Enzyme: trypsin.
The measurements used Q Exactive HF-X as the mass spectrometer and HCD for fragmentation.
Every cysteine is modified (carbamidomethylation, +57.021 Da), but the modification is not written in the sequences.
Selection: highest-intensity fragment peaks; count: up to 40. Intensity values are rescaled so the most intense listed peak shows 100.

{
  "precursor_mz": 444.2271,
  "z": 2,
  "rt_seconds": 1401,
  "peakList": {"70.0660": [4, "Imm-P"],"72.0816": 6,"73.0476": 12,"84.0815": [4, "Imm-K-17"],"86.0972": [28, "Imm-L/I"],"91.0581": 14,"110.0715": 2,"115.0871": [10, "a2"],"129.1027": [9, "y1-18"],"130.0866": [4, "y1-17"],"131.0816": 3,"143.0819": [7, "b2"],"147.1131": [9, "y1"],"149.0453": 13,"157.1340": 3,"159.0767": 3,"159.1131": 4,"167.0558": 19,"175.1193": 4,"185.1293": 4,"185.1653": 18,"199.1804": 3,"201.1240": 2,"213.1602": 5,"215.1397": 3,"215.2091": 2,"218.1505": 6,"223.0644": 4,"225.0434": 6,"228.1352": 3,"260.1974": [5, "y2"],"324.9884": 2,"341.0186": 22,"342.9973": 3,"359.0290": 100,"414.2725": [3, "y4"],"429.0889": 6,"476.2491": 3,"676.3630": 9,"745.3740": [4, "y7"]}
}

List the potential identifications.
AASEDGPLK (secure, 99%)

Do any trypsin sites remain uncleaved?
Zero missed sites.

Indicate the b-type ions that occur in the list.
b2.